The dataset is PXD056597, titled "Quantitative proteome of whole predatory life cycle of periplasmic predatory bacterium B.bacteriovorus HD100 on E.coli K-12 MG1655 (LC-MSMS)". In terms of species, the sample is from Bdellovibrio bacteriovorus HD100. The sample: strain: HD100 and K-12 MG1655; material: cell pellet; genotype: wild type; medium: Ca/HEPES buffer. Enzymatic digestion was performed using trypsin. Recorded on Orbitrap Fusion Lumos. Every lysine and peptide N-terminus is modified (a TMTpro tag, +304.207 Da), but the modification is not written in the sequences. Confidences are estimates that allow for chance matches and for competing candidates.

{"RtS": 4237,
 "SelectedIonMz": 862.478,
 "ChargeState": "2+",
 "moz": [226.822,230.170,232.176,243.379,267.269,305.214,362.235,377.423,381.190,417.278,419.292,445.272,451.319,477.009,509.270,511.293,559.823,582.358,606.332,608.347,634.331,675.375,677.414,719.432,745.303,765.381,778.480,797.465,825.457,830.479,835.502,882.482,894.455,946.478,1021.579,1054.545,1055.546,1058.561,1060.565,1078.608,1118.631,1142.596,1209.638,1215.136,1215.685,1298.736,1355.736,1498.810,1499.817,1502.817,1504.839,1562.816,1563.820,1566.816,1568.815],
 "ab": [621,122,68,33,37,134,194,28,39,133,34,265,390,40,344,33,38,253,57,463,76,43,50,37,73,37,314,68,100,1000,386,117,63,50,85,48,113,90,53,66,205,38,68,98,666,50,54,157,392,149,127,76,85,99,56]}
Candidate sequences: {"GM[+15.9949]PPWGPVMK": "99%"}
Mods: oxidation on M2
Elemental formula: C67[13C]14H128N14[15N]4O18S2
Backbone bonds with an ion: 8 of 9
Source protein: Cytochrome-c oxidase fixP chain (fixP, Q6MK03)
Residues: 145-154
Precursor neutral mass: 1722.941 Da
Order not fixed by the main ion series: P7-V8
Peak annotations: 451.319 y1; 582.358 y2; 778.480 y4; 835.502 y5; 1021.579 y6; 511.293 y6++; 1118.631 y7; 559.823 y7++; 1215.685 y8; 608.347 y8++; 362.235 b1; 509.270 b2; 946.478 b6; 1142.596 b8; 445.272 b2-CH4SO; 825.457 b5-CH4SO; 882.482 b6-CH4SO; 1209.638 b9-CH4SO; 830.479 parent-CH4SO++; 381.190 PPW internal; 634.331 PPWGPV internal; 305.214 whole tag